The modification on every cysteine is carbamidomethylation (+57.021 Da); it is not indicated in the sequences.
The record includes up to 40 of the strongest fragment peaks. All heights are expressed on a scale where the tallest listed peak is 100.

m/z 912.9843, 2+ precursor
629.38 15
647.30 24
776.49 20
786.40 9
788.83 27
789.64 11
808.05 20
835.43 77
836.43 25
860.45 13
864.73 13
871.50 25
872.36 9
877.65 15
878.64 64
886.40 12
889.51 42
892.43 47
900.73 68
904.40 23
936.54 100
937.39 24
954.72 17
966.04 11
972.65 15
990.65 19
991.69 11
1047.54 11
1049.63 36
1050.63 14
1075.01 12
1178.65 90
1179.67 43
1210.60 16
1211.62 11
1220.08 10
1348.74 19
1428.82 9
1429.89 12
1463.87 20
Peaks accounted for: 835.43 -> y7+, 936.54 -> y8+ +T, 1049.63 -> y9+ +I, 1178.65 -> y10+ +E, 1348.74 -> y12+ +GI, 1463.87 -> y13+ +D, 647.30 -> b6+, 776.49 -> b7+ +E, 889.51 -> b8+ +I, 990.65 -> b9+ +T, 1428.82 -> b13+, 629.38 -> b6-H2O+, 871.50 -> b8-H2O+, 836.43 -> y7+ iso1, 872.36 -> b8-H2O+ iso1, 937.39 -> y8+ iso1, 991.69 -> b9+ iso1, 1050.63 -> y9+ iso1, 1179.67 -> y10+ iso1
Call: TFLDGIEITPEVLYSK
ID confidence: high
Modifications: none
Chemical formula: C85H133N17O27
Monoisotopic mass: 1823.9557 Da
Share of listed intensity explained: 59%
Cleavages seen: 7 of 15
Order not shown by the fragments: T1-L3, G5-I6, P10-L13, Y14-K16

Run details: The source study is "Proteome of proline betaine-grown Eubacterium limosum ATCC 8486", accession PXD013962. The sample analysed here came from Eubacterium limosum. Conditions of this sample: strain: ATCC 8486; material: cells; medium: defined medium with 50 mM proline betaine; treatment: growth substrate proline betaine. Digestion of the proteins employed trypsin. These spectra were measured on Orbitrap Fusion. MS2 resolution: low (0.5 m/z tolerance).